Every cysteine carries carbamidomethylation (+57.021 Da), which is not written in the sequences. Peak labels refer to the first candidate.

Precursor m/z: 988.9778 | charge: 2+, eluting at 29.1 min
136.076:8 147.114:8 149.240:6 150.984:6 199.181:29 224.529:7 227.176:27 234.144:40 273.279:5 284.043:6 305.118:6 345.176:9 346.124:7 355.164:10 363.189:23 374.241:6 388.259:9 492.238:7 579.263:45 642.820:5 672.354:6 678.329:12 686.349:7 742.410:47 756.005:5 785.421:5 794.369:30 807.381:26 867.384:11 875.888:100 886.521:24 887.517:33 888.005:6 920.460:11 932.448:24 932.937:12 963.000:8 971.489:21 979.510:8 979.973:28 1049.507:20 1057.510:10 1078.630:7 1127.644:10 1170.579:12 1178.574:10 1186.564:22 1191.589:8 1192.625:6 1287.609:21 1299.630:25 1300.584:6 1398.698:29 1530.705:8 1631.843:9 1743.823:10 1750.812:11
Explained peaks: y_15 2+ (875.888), y_5 (579.263), y_2 (234.144), y_14 2+ (794.369), b_12 (1398.698), a_2 (199.181), prec-H2O 2+ (979.973), b_2 (227.176), y_7 (807.381), b_11 (1299.630), y_16 2+ (932.448), y_3 (363.189), y_10 (1186.564), y_11 (1287.609), y_9 (1049.507), b_10 (1170.579), y_6 (678.329), y_8 (920.460), y_15-NH3 2+ (867.384), y_15 (1750.812), b_9 (1057.510), b_15 (1743.823), y_3-H2O (345.176), y_13 (1530.705), y_1 (147.114), Imm-Y (136.076), y_4 (492.238), SEE internal (346.124)
Assignment: ILYGNETHEIEVSEESK, probability 99%
Chemical formula: C85H133N21O33
Precursor mass error: +1.8 ppm
Backbone bonds with an ion: 15 of 16
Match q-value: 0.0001
Protein: Beta-ureidopropionase (PSYICH_LOCUS4799, A0A9P0G6J3)
Location: 28-44
Order taken from the database: N5-E6

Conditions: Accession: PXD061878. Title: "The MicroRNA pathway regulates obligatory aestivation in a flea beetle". The sample analysed here came from Psylliodes chrysocephalus. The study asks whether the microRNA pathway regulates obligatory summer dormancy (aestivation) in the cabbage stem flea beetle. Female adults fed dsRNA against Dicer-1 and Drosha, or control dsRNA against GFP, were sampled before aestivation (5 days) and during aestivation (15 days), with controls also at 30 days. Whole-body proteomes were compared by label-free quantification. Sample details: material: whole body, adult females (pool of 4). The proteins underwent trypsin digestion. The instrument was Q Exactive, and the fragmentation method was HCD.